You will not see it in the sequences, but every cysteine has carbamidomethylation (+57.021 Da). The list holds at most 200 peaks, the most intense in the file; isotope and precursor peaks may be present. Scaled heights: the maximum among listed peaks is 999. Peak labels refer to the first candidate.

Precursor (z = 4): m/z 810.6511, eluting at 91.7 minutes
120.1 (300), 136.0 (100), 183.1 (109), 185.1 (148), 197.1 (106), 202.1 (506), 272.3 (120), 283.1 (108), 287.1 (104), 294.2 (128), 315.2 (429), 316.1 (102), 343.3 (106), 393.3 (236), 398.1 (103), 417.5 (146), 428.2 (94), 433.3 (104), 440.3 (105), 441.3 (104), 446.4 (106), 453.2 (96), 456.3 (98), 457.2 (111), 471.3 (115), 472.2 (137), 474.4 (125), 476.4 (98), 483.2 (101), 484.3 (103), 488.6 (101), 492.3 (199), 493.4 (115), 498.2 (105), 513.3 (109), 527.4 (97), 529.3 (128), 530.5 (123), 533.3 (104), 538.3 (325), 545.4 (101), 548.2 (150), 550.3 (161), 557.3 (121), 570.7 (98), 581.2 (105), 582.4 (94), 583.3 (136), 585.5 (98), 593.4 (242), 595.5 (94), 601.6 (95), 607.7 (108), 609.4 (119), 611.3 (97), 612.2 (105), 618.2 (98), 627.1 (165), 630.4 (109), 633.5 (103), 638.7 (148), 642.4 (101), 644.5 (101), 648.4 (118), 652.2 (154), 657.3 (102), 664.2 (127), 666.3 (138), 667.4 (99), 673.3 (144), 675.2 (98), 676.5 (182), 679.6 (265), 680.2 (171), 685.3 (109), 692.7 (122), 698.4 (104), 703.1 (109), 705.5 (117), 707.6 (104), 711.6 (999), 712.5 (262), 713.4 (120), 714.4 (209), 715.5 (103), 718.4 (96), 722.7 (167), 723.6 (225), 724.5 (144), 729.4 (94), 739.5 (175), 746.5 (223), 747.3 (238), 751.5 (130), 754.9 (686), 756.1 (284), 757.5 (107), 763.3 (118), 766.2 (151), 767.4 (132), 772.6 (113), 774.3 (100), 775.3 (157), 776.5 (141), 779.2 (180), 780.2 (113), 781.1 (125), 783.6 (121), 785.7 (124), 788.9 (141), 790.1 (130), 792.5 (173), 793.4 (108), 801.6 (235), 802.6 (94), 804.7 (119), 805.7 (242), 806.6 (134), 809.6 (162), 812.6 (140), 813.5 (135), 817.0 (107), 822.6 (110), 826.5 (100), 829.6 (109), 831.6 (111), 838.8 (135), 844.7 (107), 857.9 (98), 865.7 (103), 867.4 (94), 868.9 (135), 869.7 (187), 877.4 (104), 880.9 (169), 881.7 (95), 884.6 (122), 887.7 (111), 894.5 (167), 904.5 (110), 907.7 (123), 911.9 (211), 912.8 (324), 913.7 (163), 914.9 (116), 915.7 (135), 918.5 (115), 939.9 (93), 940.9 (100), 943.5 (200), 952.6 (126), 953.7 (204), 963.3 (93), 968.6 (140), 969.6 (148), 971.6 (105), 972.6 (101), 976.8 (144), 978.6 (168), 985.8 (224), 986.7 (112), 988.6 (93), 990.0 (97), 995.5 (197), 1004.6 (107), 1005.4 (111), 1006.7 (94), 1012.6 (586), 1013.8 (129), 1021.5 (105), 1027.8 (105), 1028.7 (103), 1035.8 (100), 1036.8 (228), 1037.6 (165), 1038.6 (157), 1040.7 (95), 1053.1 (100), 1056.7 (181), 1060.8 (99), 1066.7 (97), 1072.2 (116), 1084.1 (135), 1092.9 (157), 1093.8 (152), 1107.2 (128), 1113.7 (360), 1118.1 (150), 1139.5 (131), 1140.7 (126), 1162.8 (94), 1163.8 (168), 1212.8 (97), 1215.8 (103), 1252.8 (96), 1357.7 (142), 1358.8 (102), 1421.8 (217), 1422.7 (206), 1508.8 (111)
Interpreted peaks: y2 +M(+15.99)K at 294.2, y4 +PM(+15.99) at 538.3, y5 +K at 666.3, y8 +YYF at 1139.5, y11 +PGQ at 1421.8, y11^2 at 711.6, y12 +S at 1508.8, y12^2 at 754.9, b2 +SN at 202.1, b3 +L at 315.2, b4 +L at 428.2, b5 +T at 529.3, b6 +Q at 657.3, b9 +DNG at 943.5, b10 +I at 1056.7, imm. F at 120.1, imm. Y at 136.0, y11 13C at 1422.7
Possible identities:
1. SNLLTQDNGILTFSNLSPGQYYFKPM(+15.99)M(+15.99)K (high, 99%)
Mass error: +2.3 ppm | Explained intensity: 17% | Bonds covered: 13 of 27 | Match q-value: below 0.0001 | Measured neutral mass: 3238.575 Da | Residues whose order the peaks leave open: S1-N2, D7-G9, L11-L16, P18-Q20, Y21-F23, P25-M26, M27-K28

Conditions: Digestion was done with trypsin. The spectra were recorded on Orbitrap Eclipse. Expect fragment mass errors of up to 0.5 m/z.